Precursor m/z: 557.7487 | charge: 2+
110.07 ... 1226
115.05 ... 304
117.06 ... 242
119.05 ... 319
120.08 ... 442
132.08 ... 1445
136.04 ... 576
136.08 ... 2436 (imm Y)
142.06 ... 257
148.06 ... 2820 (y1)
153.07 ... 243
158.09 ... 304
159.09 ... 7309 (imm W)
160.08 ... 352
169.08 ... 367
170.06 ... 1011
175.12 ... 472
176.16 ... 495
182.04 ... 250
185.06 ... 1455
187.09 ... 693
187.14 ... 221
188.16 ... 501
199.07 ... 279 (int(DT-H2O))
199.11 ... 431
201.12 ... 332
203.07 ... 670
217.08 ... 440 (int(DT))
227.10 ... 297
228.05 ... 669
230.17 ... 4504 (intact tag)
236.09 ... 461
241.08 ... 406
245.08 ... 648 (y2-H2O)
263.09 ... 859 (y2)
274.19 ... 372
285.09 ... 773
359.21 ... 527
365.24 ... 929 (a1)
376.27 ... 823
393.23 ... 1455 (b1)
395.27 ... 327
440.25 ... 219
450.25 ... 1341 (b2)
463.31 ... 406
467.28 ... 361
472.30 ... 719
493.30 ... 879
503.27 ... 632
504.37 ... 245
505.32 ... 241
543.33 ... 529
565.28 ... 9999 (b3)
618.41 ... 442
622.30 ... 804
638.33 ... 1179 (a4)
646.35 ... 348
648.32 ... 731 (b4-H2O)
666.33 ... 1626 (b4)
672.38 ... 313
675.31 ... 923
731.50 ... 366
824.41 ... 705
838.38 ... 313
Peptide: [TMT6plex]-YGDTWDE, 99%
Mods: a TMT 6/10/11-plex tag on the N-terminus; Elemental formula: C47[13C]4H68N9[15N]O18; Theoretical neutral mass: 1113.4818 Da; Share of listed intensity explained: 59%; Bonds covered: 6 of 6; Source protein: OCIA domain-containing protein 1 (OCIAD1, Q9NX40); Organism: Homo sapiens; Observed mass: 1113.483 Da

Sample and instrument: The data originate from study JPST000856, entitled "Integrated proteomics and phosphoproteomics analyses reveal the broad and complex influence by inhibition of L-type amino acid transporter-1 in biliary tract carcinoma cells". Sample source (organism): Homo sapiens. Protease for the digest: trypsin. The instrument in this experiment was Q Exactive.